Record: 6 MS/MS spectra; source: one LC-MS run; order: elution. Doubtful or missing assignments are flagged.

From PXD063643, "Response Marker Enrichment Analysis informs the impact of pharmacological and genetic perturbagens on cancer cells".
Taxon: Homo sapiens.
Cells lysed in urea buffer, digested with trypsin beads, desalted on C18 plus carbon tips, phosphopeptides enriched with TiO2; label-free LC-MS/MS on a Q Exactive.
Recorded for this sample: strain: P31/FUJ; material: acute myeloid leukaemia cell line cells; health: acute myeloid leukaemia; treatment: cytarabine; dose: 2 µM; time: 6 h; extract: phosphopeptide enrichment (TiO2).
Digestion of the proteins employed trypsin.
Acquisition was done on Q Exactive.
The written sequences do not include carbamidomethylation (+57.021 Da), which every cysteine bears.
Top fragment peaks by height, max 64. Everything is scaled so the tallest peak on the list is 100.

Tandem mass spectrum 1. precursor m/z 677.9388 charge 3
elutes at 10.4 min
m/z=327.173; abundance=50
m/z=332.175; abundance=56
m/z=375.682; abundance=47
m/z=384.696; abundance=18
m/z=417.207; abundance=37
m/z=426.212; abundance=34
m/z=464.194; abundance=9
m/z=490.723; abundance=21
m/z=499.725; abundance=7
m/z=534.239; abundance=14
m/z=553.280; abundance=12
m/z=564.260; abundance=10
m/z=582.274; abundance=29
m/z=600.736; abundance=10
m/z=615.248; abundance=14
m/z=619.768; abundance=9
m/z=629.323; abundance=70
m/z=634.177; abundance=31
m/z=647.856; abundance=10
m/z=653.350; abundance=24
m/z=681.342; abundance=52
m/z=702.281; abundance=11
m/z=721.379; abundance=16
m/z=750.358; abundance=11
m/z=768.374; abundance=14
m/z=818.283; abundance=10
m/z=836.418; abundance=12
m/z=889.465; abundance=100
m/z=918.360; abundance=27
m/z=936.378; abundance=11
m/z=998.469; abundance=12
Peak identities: y7 (818.283); b6 (582.274); b7 (681.342); b8 (768.374); b8^2 (384.696); b10 (998.469); y9-H3PO4 (936.378); b6-H2O (564.260); b7-H2O^2 (332.175); b8-H2O (750.358); b8-H2O^2 (375.682); b9-H2O^2 (426.212); b10-H2O^2 (490.723); b11-H2O^2 (534.239); a7 (653.350)
First choice: RGGHSSVSTESESSS[Phospho]FHSS (prob. 15%) or RGGHSSVSTESESSSFHS[Phospho]S (prob. 15%) or RGGHSSVSTESES[Phospho]SSFHSS (prob. 15%) or RGGHSSVSTESESS[Phospho]SFHSS (prob. 15%) or something else (prob. 40%)
Localization is not certain.
Precursor neutral mass: 2030.795 Da

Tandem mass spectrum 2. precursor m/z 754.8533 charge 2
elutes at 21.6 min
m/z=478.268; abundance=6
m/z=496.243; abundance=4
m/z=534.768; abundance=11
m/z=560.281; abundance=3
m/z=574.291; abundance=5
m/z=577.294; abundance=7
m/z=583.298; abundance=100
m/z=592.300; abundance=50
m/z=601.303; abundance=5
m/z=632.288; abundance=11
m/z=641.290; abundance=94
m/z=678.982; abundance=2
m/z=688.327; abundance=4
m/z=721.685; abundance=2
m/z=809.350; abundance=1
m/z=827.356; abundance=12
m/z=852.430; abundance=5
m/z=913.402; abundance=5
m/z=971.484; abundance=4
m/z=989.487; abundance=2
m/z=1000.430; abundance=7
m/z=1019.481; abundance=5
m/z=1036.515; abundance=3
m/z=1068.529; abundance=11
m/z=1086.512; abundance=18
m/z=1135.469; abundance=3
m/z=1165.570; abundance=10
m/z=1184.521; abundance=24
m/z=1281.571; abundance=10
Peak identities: y9 (913.402); y10 (1000.430); y12 (1184.521); y13 (1281.571); y13^2 (641.290); y11-H3PO4 (989.487); y13-H3PO4^2 (592.300); y13-H2O^2 (632.288)
First choice: INPPSSGGTSSS[Phospho]PIK (prob. 55%) or INPPSSGGTSS[Phospho]SPIK (prob. 15%) or INPPSSGGTS[Phospho]SSPIK (prob. 10%) or INPPSSGGT[Phospho]SSSPIK (prob. 5%)
Localization is not certain.
Precursor neutral mass: 1507.692 Da

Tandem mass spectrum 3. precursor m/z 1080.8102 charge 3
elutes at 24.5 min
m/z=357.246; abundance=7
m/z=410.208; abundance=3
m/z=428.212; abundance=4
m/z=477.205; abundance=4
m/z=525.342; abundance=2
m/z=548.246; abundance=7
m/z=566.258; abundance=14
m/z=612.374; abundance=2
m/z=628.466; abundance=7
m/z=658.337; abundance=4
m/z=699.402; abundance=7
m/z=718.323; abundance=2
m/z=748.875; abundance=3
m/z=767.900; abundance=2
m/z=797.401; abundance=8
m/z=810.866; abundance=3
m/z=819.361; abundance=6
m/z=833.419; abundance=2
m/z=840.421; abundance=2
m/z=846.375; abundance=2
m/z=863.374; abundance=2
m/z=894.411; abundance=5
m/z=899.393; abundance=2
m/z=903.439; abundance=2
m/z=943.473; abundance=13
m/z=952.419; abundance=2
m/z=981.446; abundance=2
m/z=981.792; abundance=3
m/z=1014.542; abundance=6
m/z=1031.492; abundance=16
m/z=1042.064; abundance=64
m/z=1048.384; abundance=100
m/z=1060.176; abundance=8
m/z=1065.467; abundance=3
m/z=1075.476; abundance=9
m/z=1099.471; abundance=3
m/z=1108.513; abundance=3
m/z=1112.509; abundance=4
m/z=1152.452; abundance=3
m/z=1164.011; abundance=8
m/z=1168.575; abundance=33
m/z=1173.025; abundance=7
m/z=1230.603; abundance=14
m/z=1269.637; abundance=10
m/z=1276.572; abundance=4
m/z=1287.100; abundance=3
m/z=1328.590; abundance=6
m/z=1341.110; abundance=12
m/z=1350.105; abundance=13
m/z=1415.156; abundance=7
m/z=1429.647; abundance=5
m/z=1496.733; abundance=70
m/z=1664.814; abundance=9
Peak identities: y3 (357.246); y10 (1112.509); y12 (1328.590); y13 (1429.647); b4 (428.212); b12^2 (718.323); b14^2 (819.361); y5-H3PO4 (525.342); y6-H3PO4 (612.374); y7-H3PO4 (699.402); y10-H3PO4 (1014.542); y10-NH3^2 (548.246); y12-H3PO4 (1230.603); y16-H3PO4^2 (810.866); y21-H3PO4^2 (1108.513); y22-H3PO4^2 (1173.025); b4-H2O (410.208); b20-H2O^2 (1099.471); b25-H2O^2 (1350.105)
First choice: EANLQQNEEKNHSDSSTSESEVSSVS[Phospho]PLK (prob. 65%) or EANLQQNEEKNHSDSSTSESEVSS[Phospho]VSPLK (prob. 15%) or EANLQQNEEKNHSDSSTSESEVS[Phospho]SVSPLK (prob. 5%) or something else (prob. 15%)
Localization is not certain.
Precursor neutral mass: 3239.409 Da

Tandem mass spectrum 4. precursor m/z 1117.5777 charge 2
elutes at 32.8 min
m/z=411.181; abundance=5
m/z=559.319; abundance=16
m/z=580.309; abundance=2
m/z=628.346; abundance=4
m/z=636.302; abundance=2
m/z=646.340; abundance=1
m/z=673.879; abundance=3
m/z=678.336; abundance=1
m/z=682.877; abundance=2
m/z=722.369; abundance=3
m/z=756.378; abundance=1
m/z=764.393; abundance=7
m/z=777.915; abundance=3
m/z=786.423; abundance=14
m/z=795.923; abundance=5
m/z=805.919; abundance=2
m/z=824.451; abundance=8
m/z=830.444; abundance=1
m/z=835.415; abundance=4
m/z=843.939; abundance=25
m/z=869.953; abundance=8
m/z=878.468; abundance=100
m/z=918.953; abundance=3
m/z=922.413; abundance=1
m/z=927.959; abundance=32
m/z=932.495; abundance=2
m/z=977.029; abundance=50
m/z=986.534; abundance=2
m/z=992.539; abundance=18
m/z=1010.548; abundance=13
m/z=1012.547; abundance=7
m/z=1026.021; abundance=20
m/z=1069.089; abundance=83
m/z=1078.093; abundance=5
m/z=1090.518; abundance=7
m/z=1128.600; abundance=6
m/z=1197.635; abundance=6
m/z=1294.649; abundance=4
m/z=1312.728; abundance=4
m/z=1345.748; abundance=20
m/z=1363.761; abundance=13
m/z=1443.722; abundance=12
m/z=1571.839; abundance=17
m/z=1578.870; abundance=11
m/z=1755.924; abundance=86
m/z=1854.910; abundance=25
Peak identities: y5 (559.319); y10 (1090.518); y13 (1443.722); y13^2 (722.369); y15^2 (835.415); b13 (1312.728); y8-H3PO4 (824.451); y10-H3PO4 (992.539); y13-H3PO4 (1345.748); y15-H3PO4 (1571.839); y15-H3PO4^2 (786.423); y17-H3PO4 (1755.924); y17-H3PO4^2 (878.468); y17-NH3^2 (918.953); internal PEPQK (580.309); internal PSPEPQ (636.302)
First choice: LAPVPSPEPQKPAPVS[Phospho]PESVK (prob. 85%) or something else (prob. 15%)
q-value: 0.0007; Precursor neutral mass: 2233.141 Da

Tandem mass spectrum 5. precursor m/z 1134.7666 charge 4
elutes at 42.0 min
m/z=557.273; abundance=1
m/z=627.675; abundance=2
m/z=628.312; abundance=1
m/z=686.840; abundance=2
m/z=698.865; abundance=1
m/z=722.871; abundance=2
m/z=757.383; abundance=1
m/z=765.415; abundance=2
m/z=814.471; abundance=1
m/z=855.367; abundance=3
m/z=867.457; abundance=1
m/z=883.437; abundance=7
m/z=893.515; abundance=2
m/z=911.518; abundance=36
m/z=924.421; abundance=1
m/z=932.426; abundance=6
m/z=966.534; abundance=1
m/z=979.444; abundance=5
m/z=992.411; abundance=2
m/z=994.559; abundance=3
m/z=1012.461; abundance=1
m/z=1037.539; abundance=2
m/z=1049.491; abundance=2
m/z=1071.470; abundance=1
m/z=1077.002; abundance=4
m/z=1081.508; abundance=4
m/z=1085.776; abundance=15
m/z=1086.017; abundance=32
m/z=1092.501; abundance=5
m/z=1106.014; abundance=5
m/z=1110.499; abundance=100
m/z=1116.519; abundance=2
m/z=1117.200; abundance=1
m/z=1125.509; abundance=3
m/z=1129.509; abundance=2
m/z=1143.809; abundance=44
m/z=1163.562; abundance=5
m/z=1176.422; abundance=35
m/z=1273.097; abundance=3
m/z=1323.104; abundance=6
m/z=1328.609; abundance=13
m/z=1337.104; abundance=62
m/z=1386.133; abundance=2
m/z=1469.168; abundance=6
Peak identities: y7 (814.471); y8 (911.518); y10 (1163.562); y16^2 (932.426); y19^2 (1125.509); y35^3 (1328.609); b8 (867.457); b9 (966.534); b24^2 (1337.104); y8-H2O (893.515); y9-H3PO4 (994.559); y16-H3PO4^2 (883.437); y19-H2O^2 (1116.519)
First choice: AVRPEVNTVASSDEVCDGDREKEEPPS[Phospho]PIEAT[Phospho]PPQSLLEK (prob. 60%) or something else (prob. 40%)
Precursor neutral mass: 4535.037 Da

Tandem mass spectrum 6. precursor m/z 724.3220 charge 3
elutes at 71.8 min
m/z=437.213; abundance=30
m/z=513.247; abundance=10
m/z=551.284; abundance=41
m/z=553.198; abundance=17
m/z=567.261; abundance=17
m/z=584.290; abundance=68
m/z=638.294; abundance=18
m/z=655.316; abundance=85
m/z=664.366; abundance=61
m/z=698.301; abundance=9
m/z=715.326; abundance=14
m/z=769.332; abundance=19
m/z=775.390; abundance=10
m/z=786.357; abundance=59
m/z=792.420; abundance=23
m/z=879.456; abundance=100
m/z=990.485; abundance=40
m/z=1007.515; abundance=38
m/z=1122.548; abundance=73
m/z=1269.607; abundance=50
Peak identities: y4 (551.284); y5 (664.366); y6 (792.420); y7 (879.456); y8 (1007.515); y9 (1122.548); y10 (1269.607); b5 (553.198); y6-NH3 (775.390); y8-NH3 (990.485)
First choice: ATS[Phospho]NVFAMFDQSQIQEFK (prob. 60%) or AT[Phospho]SNVFAMFDQSQIQEFK (prob. 30%)
Localization is not certain.
Precursor neutral mass: 2169.944 Da